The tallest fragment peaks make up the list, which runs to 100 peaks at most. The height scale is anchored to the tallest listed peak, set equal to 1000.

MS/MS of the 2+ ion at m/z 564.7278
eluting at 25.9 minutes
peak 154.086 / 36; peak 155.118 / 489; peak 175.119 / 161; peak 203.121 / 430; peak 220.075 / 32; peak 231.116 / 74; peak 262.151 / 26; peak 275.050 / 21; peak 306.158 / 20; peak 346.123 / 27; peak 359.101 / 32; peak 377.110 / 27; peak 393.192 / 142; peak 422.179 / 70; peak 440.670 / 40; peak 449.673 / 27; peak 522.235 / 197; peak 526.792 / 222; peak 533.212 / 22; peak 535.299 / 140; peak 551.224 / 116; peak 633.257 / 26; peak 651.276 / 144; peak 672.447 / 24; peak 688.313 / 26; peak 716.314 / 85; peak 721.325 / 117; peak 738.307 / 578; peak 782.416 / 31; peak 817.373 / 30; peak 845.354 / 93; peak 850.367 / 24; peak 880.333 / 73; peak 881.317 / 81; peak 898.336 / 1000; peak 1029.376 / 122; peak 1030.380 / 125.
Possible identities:
#1 VMC[Carbamidomethyl]SEESMR 0.99
Mods: carbamidomethylation on C3
Chemical formula: C42H73N13O17S3
Theoretical neutral mass: 1127.4410 Da
Error: +0.1 ppm
Intensity explained: 67%
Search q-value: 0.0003
Taxon: Salmo salar
Measured neutral mass: 1127.441 Da
Identified fragments:
  898.336 y7
  738.307 y6
  203.121 a2
  522.235 y4
  175.119 y1
  651.276 y5
  393.192 y3
  1030.380 y8 M+1
  1029.376 y8
  881.317 y7-NH3
  231.116 b2
  880.333 y7-H2O
  440.670 y7-H2O++
  359.101 int(C[Carbamidomethyl]SE-H2O)
  377.110 int(C[Carbamidomethyl]SE)
  449.673 y7++
  346.123 int(SEE)
  306.158 y2

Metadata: The specimen is from Salmo salar. Sample conditions: material: blood plasma. Enzymatic digestion was performed using trypsin. Data were collected on Q Exactive.